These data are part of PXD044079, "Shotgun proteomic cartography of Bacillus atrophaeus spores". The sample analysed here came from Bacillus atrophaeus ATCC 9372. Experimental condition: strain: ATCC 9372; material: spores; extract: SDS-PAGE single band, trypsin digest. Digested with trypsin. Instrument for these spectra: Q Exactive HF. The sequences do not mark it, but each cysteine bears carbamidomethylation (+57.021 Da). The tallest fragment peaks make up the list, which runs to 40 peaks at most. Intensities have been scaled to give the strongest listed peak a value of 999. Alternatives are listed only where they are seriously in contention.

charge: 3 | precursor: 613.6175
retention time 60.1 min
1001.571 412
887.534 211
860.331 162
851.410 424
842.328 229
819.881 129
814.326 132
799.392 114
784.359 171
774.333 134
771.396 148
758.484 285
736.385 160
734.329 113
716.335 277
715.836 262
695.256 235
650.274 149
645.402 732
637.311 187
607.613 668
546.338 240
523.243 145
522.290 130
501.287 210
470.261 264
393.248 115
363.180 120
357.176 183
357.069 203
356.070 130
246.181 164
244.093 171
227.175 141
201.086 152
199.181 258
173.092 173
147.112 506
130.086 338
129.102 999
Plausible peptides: {"EAAHSCGFKDVDEFVK": 0.99}
Modifications: only the fixed ones | Matched intensity: 58% | Cleavages seen: 11 of 15 | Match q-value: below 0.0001 | Order not shown by the fragments: E1-A2, S5-F8
Ion assignments:
1001.571 412 "n/a"
887.534 211 "n/a"
860.331 162 "b8"
851.410 424 "y7"
842.328 229 "b8-18"
819.881 129 "y14(2+)"
814.326 132 "n/a"
799.392 114 "n/a"
784.359 171 "y13(2+)"
774.333 134 "n/a"
771.396 148 "n/a"
758.484 285 "n/a"
736.385 160 "y6"
734.329 113 "n/a"
716.335 277 "y12(2+)+i"
715.836 262 "y12(2+)"
695.256 235 "b7-18"
650.274 149 "b12-18(2+)"
645.402 732 "n/a"
637.311 187 "y5"
607.613 668 "precursor-18(3+)"
546.338 240 "n/a"
523.243 145 "y13(3+)"
522.290 130 "y4"
501.287 210 "n/a"
470.261 264 "n/a"
393.248 115 "y3"
363.180 120 "n/a"
357.176 183 "n/a"
357.069 203 "n/a"
356.070 130 "n/a"
246.181 164 "y2"
244.093 171 "n/a"
227.175 141 "n/a"
201.086 152 "b2"
199.181 258 "n/a"
173.092 173 "a2"
147.112 506 "y1"
130.086 338 "y1-17"
129.102 999 "y1-18"
Another precursor seems to contribute: LLNEIVATARK/2 at m/z 614.37, with b2 227.175, b4 470.261, y5 546.338, y6 645.402, y7 758.484, y9 1001.571